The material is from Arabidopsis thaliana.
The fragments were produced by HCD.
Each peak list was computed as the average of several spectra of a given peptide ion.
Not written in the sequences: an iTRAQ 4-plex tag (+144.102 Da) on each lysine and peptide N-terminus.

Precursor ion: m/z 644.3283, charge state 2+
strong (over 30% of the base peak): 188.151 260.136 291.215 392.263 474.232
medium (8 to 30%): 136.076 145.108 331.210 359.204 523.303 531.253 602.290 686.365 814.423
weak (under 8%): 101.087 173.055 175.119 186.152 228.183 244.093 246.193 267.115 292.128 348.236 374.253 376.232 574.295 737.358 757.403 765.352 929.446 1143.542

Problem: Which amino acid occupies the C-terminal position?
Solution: That is lysine (K).

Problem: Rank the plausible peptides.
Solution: DVDGAYMTK (confidence 0.99)

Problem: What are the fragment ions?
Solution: imm Y = 136.076 | tag ion = 145.108 | internal DG = 173.055 | internal DGA = 244.093 | b1+ = 260.136 | y1+ = 291.215 | internal GAY = 292.128 | a2+ = 331.210 | b2+ = 359.204 | y2-H2O+ = 374.253 | y2+ = 392.263 | b3+ = 474.232 | y3+ = 523.303 | b4+ = 531.253 | a5+ = 574.295 | b5+ = 602.290 | y4+ = 686.365 | a6+ = 737.358 | y5+ = 757.403 | b6+ = 765.352 | y6+ = 814.423 | y7+ = 929.446

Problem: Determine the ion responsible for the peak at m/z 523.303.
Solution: m/z 523.303 represents y3+, namely the last 3 residues (MTK), charge 1+.